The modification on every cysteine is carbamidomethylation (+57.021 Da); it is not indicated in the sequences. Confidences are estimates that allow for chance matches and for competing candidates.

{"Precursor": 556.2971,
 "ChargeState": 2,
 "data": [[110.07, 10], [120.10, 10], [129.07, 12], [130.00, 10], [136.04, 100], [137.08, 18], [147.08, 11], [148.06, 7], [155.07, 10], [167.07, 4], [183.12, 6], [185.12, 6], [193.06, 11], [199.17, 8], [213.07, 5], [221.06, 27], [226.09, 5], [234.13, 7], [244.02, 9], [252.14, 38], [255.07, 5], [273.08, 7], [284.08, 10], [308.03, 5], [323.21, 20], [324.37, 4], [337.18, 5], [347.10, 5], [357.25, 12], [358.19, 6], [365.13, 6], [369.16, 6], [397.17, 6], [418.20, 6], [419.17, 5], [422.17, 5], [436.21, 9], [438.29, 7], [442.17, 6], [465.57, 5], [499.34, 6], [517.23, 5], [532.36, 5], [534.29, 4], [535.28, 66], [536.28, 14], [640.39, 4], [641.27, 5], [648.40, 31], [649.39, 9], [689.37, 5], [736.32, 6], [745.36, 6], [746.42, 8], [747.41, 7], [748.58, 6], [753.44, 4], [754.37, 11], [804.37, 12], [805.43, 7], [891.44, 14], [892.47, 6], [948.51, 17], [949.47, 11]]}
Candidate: YGSGVLPDAPK(+8.01)
Match probability: 0.99
PTMs: a heavy SILAC label on K11
Formula: C44[13C]6H78N10[15N]2O16
Intensity explained: 47%
Bonds covered: 10 of 10
Protein match: RNA polymerase-associated protein RTF1 homolog (RTF1, Q92541)
Position in protein: 624-634
Species: Homo sapiens
Residues the ladder does not order: none
Labelled peaks: y1 at 155.07, y2 at 252.14, y3 at 323.21, y4 at 438.29, y5 at 535.28, y6 at 648.40, y8 at 804.37, y9 at 891.44, y10 at 948.51, b2 at 221.06, b3 at 308.03, b4 at 365.13, y2-H2O at 234.13, y5-H2O at 517.23, b4-H2O at 347.10, a2 at 193.06, a4 at 337.18, a5 at 436.21, y5 isotope at 536.28, y6 isotope at 649.39, y8 isotope at 805.43, y9 isotope at 892.47, y10 isotope at 949.47

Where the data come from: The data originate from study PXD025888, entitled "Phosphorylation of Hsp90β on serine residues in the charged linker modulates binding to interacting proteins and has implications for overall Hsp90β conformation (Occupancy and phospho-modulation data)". Derived from Homo sapiens. MS/MS acquired on Orbitrap Fusion. Low-resolution MS/MS; allow 0.5 m/z on fragment masses.